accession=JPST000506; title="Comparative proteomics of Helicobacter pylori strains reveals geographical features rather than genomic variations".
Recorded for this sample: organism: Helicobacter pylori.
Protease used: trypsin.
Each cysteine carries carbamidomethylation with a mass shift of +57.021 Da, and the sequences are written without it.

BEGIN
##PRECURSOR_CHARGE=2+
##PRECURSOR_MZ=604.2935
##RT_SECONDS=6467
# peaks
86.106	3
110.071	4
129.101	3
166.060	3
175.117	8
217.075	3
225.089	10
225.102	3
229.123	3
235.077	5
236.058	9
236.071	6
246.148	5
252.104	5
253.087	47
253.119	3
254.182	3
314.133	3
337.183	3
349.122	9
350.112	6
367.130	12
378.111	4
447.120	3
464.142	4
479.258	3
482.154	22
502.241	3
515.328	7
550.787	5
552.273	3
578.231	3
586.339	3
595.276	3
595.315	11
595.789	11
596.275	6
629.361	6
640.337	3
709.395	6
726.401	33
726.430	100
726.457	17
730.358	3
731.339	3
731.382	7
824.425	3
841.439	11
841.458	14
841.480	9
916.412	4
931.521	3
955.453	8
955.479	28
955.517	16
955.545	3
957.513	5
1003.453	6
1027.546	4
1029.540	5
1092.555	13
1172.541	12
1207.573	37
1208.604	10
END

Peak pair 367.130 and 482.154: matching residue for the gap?
The observed gap, 115.024, agrees with the residue mass of aspartate (D), 115.027.

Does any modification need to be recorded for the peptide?
Negative.

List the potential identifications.
DHNDPNGLVAR 0.99

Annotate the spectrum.
Imm-H	110.07
y1	175.12
a2	225.10
y2-NH3	229.12
b2-H2O	235.08
y2	246.15
HN internal	252.10
b2	253.09
b3-H2O	349.12
b3-NH3	350.11
b3	367.13
b4-H2O	464.14
b4	482.15
y5	515.33
prec-H2O 2+	595.28
prec-NH3 2+	595.79
y6	629.36
y7-NH3	709.40
y7	726.43
y8-NH3	824.43
y8	841.46
y9	955.48
y10	1092.56
prec	1207.57

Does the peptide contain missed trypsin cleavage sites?
No.

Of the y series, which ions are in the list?
y1, y2, y5, y6, y7, y8, y9 and y10.

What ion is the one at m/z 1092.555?
m/z 1092.555 is y10: the last 10 residues (HNDPNGLVAR), charge 1+.

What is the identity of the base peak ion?
That peak, m/z 726.430, is y7: the last 7 residues (PNGLVAR), charge 1+.